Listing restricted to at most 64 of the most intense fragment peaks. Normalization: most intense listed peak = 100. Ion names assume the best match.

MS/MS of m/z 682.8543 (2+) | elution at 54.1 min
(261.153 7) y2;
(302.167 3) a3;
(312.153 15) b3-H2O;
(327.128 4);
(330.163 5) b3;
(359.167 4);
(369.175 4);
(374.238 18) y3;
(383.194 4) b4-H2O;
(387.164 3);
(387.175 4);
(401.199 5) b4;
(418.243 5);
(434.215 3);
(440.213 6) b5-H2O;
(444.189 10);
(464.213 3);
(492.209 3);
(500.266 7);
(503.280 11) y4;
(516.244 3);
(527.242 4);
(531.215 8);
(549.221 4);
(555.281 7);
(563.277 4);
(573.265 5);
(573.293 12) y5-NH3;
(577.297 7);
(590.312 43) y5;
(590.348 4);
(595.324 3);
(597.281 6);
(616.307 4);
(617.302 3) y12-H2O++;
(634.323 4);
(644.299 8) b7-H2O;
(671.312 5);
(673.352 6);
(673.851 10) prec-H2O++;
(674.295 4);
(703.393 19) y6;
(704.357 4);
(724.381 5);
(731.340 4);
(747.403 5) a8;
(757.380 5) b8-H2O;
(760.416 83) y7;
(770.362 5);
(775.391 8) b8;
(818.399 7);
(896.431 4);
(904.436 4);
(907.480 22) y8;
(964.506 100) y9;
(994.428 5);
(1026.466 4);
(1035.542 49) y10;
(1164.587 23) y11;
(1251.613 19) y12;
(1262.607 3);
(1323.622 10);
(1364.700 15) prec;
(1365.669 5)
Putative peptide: LSEAGFGISEINK, probability 99%
Modifications: none
Precursor mass error: -3.1 ppm
Backbone bonds with an ion: 11 of 12
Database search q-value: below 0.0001
Neutral mass: 1363.694 Da

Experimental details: The digesting enzyme was trypsin. Acquired on timsTOF Pro.